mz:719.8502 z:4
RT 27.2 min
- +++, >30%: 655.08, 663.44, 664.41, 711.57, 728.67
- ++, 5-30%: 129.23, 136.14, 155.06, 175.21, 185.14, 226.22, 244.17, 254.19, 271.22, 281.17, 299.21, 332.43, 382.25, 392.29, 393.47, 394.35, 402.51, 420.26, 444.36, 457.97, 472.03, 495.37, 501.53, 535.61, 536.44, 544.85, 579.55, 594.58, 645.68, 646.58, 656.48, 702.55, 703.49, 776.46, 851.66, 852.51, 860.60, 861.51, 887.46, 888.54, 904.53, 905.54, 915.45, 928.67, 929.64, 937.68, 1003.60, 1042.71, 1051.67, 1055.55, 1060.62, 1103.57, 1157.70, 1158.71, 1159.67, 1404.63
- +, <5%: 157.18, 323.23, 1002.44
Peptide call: QHEHGTNQSSVCLPSNPGVQLPAGGHPK, good
Molecular formula: C121H190N40O40S
Intensity explained: 60%
Cleavages seen: 11 of 27
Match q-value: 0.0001
Protein match: Protein cordon-bleu (Cobl, Q5NBX1)
Protein positions: 1000-1027
Taxon: Mus musculus
Residues the ladder does not order: Q1-S9, S10-C12, P14-N16, P22-A23, G24-H26, P27-K28
Identified fragments: 129.23 -> y1-H2O, 226.22 -> y2-H2O, 244.17 -> y2, 332.43 -> y7 2+, 420.26 -> y4-H2O, 495.37 -> y5, 579.55 -> y12 2+, 655.08 -> b12 2+, 663.44 -> y7, 664.41 -> y7 M+1, 711.57 -> b13 2+, 728.67 -> y15 2+, 776.46 -> y8, 851.66 -> b16-H2O 2+, 860.60 -> b16 2+, 887.46 -> y9-NH3, 904.53 -> y9, 905.54 -> y9 M+1, 915.45 -> b8-NH3, 928.67 -> b18-H2O 2+, 929.64 -> y19 2+, 937.68 -> b18 2+, 1002.44 -> b9-NH3, 1003.60 -> y10, 1060.62 -> y11, 1157.70 -> y12, 1158.71 -> y12 M+1, 1404.63 -> b13-NH3

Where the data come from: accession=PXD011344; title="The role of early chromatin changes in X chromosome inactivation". The sample is from Mus musculus. Recorded for this sample: strain: TX1072 female embryonic stem cell line or derived clone; material: embryonic stem cell nuclear extract; extract: anti-FLAG immunoprecipitation, on-bead digest. Proteins were subjected to digestion with trypsin. Mass spectrometer Orbitrap Fusion, fragmentation HCD. Fragment m/z values are accurate only to about 0.5.